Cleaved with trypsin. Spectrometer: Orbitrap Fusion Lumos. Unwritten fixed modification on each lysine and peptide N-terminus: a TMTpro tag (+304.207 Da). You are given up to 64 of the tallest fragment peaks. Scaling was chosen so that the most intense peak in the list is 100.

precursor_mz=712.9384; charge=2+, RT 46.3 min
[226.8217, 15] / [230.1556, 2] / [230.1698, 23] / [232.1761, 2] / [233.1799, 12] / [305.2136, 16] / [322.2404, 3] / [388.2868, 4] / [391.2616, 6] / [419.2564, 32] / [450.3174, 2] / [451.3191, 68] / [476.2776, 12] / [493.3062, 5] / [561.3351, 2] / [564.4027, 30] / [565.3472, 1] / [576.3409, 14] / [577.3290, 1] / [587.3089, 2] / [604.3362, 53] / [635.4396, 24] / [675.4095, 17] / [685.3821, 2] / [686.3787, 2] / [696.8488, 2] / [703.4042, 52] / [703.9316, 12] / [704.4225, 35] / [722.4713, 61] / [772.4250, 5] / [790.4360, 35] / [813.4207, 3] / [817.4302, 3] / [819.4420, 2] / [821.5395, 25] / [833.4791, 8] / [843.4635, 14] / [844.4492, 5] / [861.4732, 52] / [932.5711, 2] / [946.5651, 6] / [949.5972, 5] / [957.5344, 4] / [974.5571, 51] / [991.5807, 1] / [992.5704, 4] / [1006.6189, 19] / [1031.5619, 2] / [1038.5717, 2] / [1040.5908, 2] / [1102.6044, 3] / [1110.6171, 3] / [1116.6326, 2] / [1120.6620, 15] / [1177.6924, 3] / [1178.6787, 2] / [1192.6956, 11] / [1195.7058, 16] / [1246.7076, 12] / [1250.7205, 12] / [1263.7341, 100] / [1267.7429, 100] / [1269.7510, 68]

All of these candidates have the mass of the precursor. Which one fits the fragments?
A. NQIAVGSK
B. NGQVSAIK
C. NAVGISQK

Answer: B
Matched b and y fragment ions: 4 for A, 14 for B and 4 for C.

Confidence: 99%
Ions assigned:
y1: 451.3191
y2: 564.4027
y3: 635.4396
y4: 722.4713
y5: 821.5395
y6: 949.5972
y7: 1006.6189
b1: 419.2564
b2: 476.2776
b3: 604.3362
b4: 703.4042
b5: 790.4360
b6: 861.4732
b7: 974.5571
y6-NH3: 932.5711
b3-NH3: 587.3089
b4-NH3: 686.3787
b5-H2O: 772.4250
b6-H2O: 843.4635
b6-NH3: 844.4492
b7-NH3: 957.5344
a1: 391.2616
a3: 576.3409
a4: 675.4095
a6: 833.4791
a7: 946.5651
p-H2O^2+: 703.9316
p-NH3^2+: 704.4225
cleaved tag: 305.2136